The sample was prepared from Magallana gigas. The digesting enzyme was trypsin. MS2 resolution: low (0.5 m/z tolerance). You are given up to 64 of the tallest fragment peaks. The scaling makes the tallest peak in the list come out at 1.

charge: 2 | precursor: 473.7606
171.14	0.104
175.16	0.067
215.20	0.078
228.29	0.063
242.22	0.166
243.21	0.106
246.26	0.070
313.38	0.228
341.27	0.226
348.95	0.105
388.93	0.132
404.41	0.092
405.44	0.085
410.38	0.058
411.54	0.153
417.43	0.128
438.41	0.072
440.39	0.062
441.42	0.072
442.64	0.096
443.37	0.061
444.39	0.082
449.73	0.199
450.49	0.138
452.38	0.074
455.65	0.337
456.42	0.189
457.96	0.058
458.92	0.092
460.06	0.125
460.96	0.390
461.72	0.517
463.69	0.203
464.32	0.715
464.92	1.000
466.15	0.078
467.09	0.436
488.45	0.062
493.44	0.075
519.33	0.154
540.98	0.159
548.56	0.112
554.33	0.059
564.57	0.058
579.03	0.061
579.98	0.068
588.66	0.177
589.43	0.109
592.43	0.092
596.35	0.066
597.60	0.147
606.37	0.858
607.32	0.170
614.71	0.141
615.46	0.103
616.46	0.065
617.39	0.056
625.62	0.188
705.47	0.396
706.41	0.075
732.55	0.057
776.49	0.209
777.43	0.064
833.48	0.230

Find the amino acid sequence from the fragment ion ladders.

A neutral mass of 945.507 Da follows from the precursor at m/z 473.7606 with charge 2+.

y ladder (C-terminus first), start = water + proton (19.018):
y1 175.16: +156.14 = R
y2 246.26: +71.10 = A
y4 519.33: +273.07 = a gap that may be C(+57.02) + L/I, or S + W (this step gives no order)
y5 606.37: +87.04 = S
y6 705.47: +99.10 = V
y7 776.49: +71.02 = A
y8 833.48: +56.99 = G
The gap from the last y ion to the whole peptide (MH+) is 113.03, which corresponds to L/I

The b ions, taken from the N-terminus, build up from a proton (1.007):
b2 171.14: +170.13 = a gap that may be A + V, or G + L/I (this step gives no order)
b3 242.22: +71.08 = A

From these steps alone: LGAVS[gap 273.07]AR. Any L could be I.

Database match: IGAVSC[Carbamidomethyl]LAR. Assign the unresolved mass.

C[Carbamidomethyl]L weighs 273.115, for the gap of 273.07.
The whole peptide comes to 945.507 Da, against 945.507 measured.

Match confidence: 99%
What each peak is: 171.14 is b2 | 175.16 is y1 | 228.29 is y2-H2O | 242.22 is b3 | 246.26 is y2 | 341.27 is b4 or y3-H2O | 388.93 is y7 2+ | 410.38 is b5-H2O | 417.43 is y8 2+ | 464.92 is prec-H2O 2+ | 519.33 is y4 | 606.37 is y5 | 607.32 is y5 isotope | 705.47 is y6 | 706.41 is y6 isotope | 776.49 is y7 | 777.43 is y7 isotope | 833.48 is y8